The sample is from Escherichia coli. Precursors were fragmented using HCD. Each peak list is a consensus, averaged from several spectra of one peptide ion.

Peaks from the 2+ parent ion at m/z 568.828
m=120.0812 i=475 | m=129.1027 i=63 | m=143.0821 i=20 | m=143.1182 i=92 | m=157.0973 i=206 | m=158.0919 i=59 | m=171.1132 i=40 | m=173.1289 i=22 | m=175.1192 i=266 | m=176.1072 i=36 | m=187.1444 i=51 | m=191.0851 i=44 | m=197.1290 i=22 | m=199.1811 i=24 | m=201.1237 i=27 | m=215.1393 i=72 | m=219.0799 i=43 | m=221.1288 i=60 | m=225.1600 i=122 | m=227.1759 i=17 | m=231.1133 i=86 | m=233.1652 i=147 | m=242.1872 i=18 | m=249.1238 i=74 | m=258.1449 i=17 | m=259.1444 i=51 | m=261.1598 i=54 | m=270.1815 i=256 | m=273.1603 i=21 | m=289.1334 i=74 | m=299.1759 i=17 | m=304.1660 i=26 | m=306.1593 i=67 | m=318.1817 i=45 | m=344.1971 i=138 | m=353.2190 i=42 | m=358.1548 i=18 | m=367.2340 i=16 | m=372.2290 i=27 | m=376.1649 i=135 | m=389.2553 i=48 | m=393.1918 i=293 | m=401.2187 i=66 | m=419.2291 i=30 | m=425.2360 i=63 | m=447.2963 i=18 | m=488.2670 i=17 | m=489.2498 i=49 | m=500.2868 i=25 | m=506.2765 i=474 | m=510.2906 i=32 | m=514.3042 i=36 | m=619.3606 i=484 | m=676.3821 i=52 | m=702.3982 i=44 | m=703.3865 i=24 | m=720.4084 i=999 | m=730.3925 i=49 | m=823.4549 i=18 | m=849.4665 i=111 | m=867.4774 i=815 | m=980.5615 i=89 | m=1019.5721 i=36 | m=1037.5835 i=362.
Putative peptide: VGLFTLISMR
Confidence: firm, 99%
Modifications: none | Formula: C52H89N13O13S | Backbone bonds with an ion: 9 of 9 | Protein: Uncharacterized protein YncL (yncL, A5A615) | Location: 17-26 | Residues whose order the peaks leave open: none
Peak annotations: 120.0812 is F immonium, 129.1027 is a2, 143.1182 is internal GL-CO, 157.0973 is b2, 158.0919 is y1-NH3, 171.1132 is internal GL, 173.1289 is internal IS-CO, 175.1192 is y1, 187.1444 is internal TL-CO, 191.0851 is internal SM-CO, 197.1290 is internal TL-H2O, 199.1811 is internal LI-CO, 201.1237 is internal IS, 215.1393 is internal TL, 219.0799 is internal SM, 221.1288 is internal FT-CO, 227.1759 is internal LI, 231.1133 is internal FT-H2O, 233.1652 is internal LF-CO, 242.1872 is a3, 249.1238 is internal FT, 261.1598 is internal LF, 270.1815 is b3, 289.1334 is y2-NH3, 306.1593 is y2, 318.1817 is internal GLF, 376.1649 is y3-NH3, 393.1918 is y3, 419.2291 is internal GLFT, 425.2360 is y7-H2O++, 488.2670 is y4-H2O, 489.2498 is y4-NH3, 500.2868 is b5-H2O, 506.2765 is y4, 510.2906 is y9-H2O++, 619.3606 is y5, 702.3982 is y6-H2O, 703.3865 is y6-NH3, 720.4084 is y6, 849.4665 is y7-H2O, 867.4774 is y7, 980.5615 is y8, 1019.5721 is y9-H2O, 1037.5835 is y9